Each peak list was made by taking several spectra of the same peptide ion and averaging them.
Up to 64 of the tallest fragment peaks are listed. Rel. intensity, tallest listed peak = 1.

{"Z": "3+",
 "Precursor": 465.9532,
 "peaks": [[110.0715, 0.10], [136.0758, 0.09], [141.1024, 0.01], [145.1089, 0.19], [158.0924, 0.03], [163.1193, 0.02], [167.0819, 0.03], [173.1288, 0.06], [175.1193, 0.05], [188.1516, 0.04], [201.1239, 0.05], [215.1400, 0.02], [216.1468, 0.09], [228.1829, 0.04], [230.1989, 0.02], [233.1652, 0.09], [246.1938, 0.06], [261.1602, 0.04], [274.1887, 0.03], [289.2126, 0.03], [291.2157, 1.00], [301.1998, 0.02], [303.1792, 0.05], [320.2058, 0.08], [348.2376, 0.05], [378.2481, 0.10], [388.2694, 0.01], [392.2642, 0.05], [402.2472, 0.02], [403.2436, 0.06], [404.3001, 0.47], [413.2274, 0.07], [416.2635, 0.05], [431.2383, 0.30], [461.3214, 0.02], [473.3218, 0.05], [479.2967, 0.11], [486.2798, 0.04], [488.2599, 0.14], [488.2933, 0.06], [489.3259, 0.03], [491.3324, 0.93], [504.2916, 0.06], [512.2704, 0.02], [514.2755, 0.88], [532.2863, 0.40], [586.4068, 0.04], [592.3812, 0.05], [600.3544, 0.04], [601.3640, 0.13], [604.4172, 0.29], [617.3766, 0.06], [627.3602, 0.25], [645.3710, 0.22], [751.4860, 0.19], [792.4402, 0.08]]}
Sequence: (itraq4)-ASQTIFLSLK(itraq4)
Match confidence: 99%
Could also be: none
Mods: an iTRAQ 4-plex tag on the N-terminus and an iTRAQ 4-plex tag on K10; Calculated monoisotopic mass: 1394.8377 Da; Explained intensity: 80%; Cleavages seen: 9 of 9
Assignments: y1 (291.2157) | y3 (491.3324) | b4-H2O (514.2755) | y2 (404.3001) | b4 (532.2863) | b3 (431.2383) | y4 (604.4172) | b5-H2O (627.3602) | b5 (645.3710) | whole tag (145.1089) | y5 (751.4860) | int(IF-CO) (233.1652) | b1 (216.1468) | b6 (792.4402) | b3-H2O (413.2274) | int(LS-CO) (173.1288) | a3 (403.2436) | a4 (504.2916) | a5 (617.3766) | y3-H2O (473.3218) | b2 (303.1792) | int(LS) (201.1239) | y4-H2O (586.4068) | int(IF) (261.1602) | a1 (188.1516) | y1-NH3 (274.1887) | int(TI) (215.1400)

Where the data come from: The material is from Plasmodium falciparum. Spectra were acquired by HCD fragmentation.